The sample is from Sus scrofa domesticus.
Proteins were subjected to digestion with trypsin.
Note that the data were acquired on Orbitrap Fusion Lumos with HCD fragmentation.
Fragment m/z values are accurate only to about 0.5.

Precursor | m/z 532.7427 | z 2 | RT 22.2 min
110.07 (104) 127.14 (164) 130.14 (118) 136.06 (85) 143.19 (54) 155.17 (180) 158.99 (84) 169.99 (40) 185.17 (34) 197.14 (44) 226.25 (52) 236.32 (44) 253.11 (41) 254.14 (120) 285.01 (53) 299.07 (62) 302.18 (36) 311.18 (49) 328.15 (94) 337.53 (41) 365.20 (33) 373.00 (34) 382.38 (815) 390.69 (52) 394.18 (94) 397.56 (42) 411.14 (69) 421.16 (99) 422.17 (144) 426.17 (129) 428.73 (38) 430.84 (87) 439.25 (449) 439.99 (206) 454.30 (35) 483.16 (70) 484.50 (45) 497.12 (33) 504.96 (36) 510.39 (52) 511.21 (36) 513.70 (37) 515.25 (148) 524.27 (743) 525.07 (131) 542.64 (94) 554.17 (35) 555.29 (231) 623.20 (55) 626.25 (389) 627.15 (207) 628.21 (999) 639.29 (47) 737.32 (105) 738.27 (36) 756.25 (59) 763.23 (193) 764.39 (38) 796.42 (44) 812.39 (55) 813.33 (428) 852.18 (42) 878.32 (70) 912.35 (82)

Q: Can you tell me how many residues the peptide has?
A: Its length is 9 residues.

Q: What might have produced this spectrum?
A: WDHAEGSPR[Label:13C(6)15N(4)]
Conf.: very high

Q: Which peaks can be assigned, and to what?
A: 185.17 y1, 426.17 y4, 555.29 y5, 626.25 y6, 763.23 y7, 382.38 y7^2, 878.32 y8, 439.99 y8^2, 302.18 b2, 439.25 b3, 639.29 b5, 430.84 y8-18^2, 421.16 b3-18, 411.14 a3, 110.07 imm H, 627.15 y6 isotope, 764.39 y7 isotope